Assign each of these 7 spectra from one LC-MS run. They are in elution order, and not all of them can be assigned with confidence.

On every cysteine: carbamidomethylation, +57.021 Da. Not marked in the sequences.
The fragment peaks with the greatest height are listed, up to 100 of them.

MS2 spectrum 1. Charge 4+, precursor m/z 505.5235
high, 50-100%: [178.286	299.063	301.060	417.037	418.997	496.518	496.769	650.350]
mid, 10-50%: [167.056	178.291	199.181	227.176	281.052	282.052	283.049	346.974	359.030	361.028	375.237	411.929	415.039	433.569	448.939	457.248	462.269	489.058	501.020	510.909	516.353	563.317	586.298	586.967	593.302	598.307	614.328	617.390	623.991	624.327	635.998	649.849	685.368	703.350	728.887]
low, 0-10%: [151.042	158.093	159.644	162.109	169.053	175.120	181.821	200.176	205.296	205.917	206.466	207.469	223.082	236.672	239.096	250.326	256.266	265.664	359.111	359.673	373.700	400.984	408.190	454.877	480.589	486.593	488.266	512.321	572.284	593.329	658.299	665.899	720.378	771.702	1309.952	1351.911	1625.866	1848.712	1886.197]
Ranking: no peptide assigned

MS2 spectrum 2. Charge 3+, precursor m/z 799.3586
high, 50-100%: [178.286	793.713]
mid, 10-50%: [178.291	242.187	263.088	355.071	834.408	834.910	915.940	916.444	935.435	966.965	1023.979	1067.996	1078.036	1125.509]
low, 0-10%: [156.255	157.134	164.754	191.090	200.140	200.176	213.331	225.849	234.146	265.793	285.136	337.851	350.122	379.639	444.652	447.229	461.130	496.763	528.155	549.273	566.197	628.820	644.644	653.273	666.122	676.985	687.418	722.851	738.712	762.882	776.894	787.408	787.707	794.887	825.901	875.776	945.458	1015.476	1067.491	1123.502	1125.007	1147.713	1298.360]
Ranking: unknown

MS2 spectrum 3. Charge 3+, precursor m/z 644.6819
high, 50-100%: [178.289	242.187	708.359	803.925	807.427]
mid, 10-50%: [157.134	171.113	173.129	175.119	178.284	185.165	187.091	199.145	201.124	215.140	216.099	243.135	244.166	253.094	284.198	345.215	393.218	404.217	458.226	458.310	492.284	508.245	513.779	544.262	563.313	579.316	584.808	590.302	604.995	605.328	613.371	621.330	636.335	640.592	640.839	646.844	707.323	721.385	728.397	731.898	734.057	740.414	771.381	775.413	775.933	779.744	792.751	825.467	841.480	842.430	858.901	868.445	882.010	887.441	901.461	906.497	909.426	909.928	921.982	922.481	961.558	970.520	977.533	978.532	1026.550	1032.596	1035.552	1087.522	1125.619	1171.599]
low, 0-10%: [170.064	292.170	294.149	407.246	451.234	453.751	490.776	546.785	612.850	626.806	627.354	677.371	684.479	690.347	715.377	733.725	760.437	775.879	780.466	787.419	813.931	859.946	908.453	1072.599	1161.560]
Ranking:
- VKDDLQE(me)LAVVESFPTK - 0.75
- VK(me)DDLQELAVVESFPTK - 0.05
The peaks do not settle the modification site.
Taxon: Escherichia coli
Annotated peaks under the best match: int LAV = 284.20, y3 = 345.22, y7^2 = 404.22, y8^2 = 453.75, b4 = 458.23, y4 = 492.28, b9^2 = 513.78, b10^2 = 563.31, y5 = 579.32, b11^2 = 612.85, b12^2 = 677.37, y6-H2O = 690.35, y6 = 708.36, y7 = 807.43, b7 = 842.43, y8 = 906.50, y9 = 977.53, y9+i = 978.53, b9 = 1026.55, y10-H2O = 1072.60, b10 = 1125.62

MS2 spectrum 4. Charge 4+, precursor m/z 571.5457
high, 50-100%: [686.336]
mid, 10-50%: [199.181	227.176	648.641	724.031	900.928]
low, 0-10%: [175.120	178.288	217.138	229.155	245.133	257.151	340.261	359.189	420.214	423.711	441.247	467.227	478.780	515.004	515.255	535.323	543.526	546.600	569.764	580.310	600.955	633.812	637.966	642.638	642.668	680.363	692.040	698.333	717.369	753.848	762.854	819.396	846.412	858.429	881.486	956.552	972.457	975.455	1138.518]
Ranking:
- LLLE(me)YLEEKYEEHLYER - 0.90
Calculated monoisotopic mass: 2282.1471 Da
Bond coverage: 15 of 16
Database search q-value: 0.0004
Taxon: Schistosoma japonicum
Annotated peaks: y1 = 175.12, a2 = 199.18, b2 = 227.18, int LE(me)-CO = 229.16, int LE(me) = 257.15, b3 = 340.26, y5^2 = 359.19, int LE(me)Y = 420.21, y6^2 = 423.71, y3 = 467.23, y15^4 = 515.00, y15^4+i = 515.26, y12^3 = 546.60, y8^2 = 569.76, y4 = 580.31, y13^3 = 600.96, y9^2 = 633.81, y14^3 = 648.64, y15^3 = 686.34, y10^2 = 698.33, y5 = 717.37, y16^3 = 724.03, y11-H2O^2 = 753.85, y11^2 = 762.85, y12^2 = 819.40, y6 = 846.41, y13^2 = 900.93, y14^2 = 972.46, y7 = 975.46, y8 = 1138.52

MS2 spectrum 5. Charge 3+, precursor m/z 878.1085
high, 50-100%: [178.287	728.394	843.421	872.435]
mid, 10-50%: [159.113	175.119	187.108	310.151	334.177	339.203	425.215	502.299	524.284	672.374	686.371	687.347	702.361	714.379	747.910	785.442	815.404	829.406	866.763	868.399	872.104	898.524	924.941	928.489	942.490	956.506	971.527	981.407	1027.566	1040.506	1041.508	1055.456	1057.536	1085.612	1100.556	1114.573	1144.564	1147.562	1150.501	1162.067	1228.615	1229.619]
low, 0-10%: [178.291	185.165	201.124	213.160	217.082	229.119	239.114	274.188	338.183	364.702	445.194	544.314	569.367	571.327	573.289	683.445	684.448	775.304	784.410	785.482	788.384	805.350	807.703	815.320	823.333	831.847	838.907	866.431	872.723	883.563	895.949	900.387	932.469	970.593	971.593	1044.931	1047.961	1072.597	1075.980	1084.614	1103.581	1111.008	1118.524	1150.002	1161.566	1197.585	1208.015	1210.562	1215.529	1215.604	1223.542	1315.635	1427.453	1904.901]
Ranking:
- TDLDKLVIEM(ox)ETNGTIDPEE(me)AIR - 0.85
Calculated monoisotopic mass: 2631.2949 Da
Bond coverage: 15 of 22
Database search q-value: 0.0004
Taxon: Escherichia coli
Annotated peaks: y1 = 175.12, b2 = 217.08, y6^2 = 364.70, b4 = 445.19, y4 = 502.30, b5 = 573.29, b6 = 686.37, y6 = 728.39, b7 = 785.44, b14^2 = 788.38, b15^2 = 838.91, y7 = 843.42, precursor-H2O^3 = 872.10, precursor-NH3^3 = 872.44, b8 = 898.52, y8 = 956.51, b9 = 1027.57, y10 = 1114.57, y11 = 1228.62, y11+i = 1229.62

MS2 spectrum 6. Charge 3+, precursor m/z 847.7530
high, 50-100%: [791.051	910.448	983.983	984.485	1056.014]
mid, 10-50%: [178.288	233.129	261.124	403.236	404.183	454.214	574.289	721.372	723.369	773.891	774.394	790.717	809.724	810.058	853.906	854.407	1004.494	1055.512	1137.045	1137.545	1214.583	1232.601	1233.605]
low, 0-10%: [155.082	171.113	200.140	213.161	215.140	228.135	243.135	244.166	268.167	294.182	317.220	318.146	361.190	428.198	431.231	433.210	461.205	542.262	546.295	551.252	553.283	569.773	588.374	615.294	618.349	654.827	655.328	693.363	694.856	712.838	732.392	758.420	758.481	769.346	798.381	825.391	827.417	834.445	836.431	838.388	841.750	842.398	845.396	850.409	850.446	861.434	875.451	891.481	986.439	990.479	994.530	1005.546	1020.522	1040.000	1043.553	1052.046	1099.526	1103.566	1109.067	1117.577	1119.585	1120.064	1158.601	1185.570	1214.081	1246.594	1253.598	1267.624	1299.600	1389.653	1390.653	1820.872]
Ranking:
- NTLLHE(me)QWCDLLEE(me)NSVDAVK - 0.10
- NTLLHE(me)QWCDLLE(me)ENSVDAVK - 0.10
- NTLLHEQWCD(me)LLEE(me)NSVDAVK - 0.05
- NTLLHEQWCD(me)LLE(me)ENSVDAVK - 0.05
The peaks do not settle the modification site.
Annotated peaks under the best match: y3 = 317.22, y6 = 618.35, b11^2 = 712.84, y7 = 732.39, b13-NH3^2 = 825.39, precursor-H2O^3 = 841.75, b7 = 850.45, y8 = 875.45, y9 = 1004.49, b17^2 = 1055.51, b17^2+i = 1056.01, y10 = 1117.58

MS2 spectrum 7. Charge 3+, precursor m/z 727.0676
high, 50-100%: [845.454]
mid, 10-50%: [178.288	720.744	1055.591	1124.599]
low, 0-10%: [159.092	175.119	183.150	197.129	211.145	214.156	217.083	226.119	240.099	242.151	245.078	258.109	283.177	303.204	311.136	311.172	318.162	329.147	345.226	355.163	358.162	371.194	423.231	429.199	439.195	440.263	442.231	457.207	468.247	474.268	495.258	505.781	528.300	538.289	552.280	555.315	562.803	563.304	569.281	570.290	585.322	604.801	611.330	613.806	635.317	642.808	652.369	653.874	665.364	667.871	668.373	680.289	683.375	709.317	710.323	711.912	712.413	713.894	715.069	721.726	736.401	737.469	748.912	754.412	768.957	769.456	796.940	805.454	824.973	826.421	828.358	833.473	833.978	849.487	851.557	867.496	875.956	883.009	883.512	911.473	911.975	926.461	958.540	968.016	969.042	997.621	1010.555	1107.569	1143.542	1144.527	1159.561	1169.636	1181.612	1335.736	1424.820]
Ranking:
- EAQQLLALE(me)NPLPLPAYER - 0.85
Calculated monoisotopic mass: 2178.1685 Da
Bond coverage: 12 of 18
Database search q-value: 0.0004
Taxon: Escherichia coli
Annotated peaks: y1 = 175.12, int PL-CO = 183.15, int PL = 211.15, int QL-CO = 214.16, int E(me)N-H2O = 240.10, int QL = 242.15, int E(me)N = 258.11, b3-H2O = 311.14, y5^2 = 318.16, b3 = 329.15, int E(me)NP = 355.16, int LE(me)N = 371.19, y7^2 = 423.23, b4-H2O = 439.20, int ALE(me)N = 442.23, b4 = 457.21, int LE(me)NP = 468.25, y9^2 = 528.30, b5-H2O = 552.28, b5 = 570.29, y10^2 = 585.32, y5 = 635.32, b6-H2O = 665.36, b6 = 683.38, b7-H2O = 736.40, y13^2 = 748.91, b7 = 754.41, y14-NH3^2 = 796.94, y14^2 = 805.45, y7 = 845.45, b8-H2O = 849.49, b8 = 867.50, y8 = 958.54, b9 = 1010.56, y9 = 1055.59, b10-NH3 = 1107.57, b10 = 1124.60, y10 = 1169.64

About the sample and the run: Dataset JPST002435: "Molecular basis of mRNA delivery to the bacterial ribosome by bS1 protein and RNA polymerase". In terms of species, the sample is from Escherichia coli. Recorded for this sample: fraction: peptide SEC fraction 8. The digest was prepared with trypsin. Spectra were recorded on Orbitrap Fusion Lumos using HCD fragmentation.